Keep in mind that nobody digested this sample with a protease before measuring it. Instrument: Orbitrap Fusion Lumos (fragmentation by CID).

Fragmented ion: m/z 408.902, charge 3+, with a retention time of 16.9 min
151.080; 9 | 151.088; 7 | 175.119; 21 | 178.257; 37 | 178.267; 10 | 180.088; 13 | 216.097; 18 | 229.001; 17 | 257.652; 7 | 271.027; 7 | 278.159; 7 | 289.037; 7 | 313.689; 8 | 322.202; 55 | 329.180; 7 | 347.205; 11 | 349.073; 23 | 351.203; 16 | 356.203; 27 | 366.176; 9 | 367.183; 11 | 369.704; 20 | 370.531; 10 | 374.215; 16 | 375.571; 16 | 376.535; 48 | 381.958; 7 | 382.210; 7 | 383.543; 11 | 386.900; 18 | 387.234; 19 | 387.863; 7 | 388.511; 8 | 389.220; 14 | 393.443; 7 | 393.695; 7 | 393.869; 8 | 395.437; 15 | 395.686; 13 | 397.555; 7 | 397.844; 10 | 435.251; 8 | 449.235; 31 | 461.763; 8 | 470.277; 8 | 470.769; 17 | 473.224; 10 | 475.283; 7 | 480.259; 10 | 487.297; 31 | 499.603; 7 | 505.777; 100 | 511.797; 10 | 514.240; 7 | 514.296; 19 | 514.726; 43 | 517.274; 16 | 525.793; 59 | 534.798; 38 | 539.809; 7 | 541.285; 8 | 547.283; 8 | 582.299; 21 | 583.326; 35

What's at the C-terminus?
Arginine, R.

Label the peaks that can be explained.
y1 +R = 175.119, y3 +AQ = 374.215, y4 +L = 487.297, y5++ +R = 322.202, y7++ +PE = 435.251, y8++ +A = 470.769, y9++ +Q = 534.798, b3 +RQA = 356.203, b5 +PE = 582.299, b6++ +R = 369.704, b8++ +LA = 461.763, b9++ +Q = 525.793, y5-NH3++ = 313.689

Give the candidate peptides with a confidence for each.
RQAPERLAQR, probability 99%

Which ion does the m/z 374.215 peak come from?
m/z 374.215: y3, the last 3 residues (AQR), charge 1+.

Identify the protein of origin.
A disintegrin and metalloproteinase with thrombospondin motifs 7 (ADAMTS7, Q9UKP4), residues 186 to 195.

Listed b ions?
b3, b5, b6, b8 and b9.